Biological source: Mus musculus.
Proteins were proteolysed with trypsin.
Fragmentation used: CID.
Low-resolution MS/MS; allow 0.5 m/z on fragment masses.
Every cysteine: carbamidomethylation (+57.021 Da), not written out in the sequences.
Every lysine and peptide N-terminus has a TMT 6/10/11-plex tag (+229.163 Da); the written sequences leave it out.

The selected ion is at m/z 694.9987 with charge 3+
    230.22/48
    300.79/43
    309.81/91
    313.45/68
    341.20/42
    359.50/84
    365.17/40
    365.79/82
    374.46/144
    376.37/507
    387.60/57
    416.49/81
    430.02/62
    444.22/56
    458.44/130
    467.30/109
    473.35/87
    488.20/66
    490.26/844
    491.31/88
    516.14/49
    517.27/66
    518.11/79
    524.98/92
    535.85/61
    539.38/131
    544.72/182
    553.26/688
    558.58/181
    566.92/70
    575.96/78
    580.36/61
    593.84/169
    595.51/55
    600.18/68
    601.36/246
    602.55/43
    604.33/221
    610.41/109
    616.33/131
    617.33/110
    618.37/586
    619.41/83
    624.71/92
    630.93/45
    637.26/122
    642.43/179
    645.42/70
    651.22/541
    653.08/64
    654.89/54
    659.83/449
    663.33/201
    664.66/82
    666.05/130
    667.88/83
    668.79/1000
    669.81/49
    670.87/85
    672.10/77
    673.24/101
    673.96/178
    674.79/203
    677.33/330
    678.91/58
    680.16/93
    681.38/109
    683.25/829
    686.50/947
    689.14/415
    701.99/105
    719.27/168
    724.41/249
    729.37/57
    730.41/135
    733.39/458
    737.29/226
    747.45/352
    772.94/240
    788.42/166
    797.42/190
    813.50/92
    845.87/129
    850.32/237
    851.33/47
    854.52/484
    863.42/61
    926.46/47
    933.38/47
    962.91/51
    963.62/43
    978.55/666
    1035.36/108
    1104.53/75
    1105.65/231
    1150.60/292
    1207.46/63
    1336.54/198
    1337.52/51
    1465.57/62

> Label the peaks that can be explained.
376.37 (y1 +K), 490.26 (y2 +N), 618.37 (y3 +Q), 309.81 (y3(2+)), 747.45 (y4 +E), 374.46 (y4(2+)), 933.38 (y6 +GE), 467.30 (y6(2+)), 524.98 (y7(2+) +D), 1105.65 (y8 +G), 553.26 (y8(2+)), 683.25 (y10(2+) +MQ), 517.27 (b2 +WT), 719.27 (b4 +SD), 850.32 (b5 +M), 978.55 (b6 +Q), 1035.36 (b7 +G), 1150.60 (b8 +D), 575.96 (b8(2+)), 1207.46 (b9 +G), 1336.54 (b10 +E), 668.79 (b10(2+)), 1465.57 (b11 +E), 733.39 (b11(2+)), 797.42 (b12(2+) +Q), 854.52 (b13(2+) +N), 473.35 (y2-NH3), 601.36 (y3-NH3), 729.37 (y4-H2O), 730.41 (y4-NH3), 673.96 (y10-H2O(2+)), 566.92 (b8-H2O(2+)), 595.51 (b9-H2O(2+)), 659.83 (b10-H2O(2+)), 724.41 (b11-H2O(2+)), 788.42 (b12-H2O(2+)), 604.33 (b3 or b9(2+)), 689.14 (p-H2O(3+)), 491.31 (y2 isotope), 602.55 (y3-NH3 isotope), 619.41 (y3 isotope), 851.33 (b5 isotope), 1337.52 (b10 isotope)

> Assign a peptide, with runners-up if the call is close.
WTSDMQGDGEEQNK [high, 99%]

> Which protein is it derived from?
14-3-3 protein epsilon (Ywhae, P62259), residues 231 to 244.

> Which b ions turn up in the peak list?
b2, b4, b5, b6, b7, b8, b9, b10, b11, b12 and b13.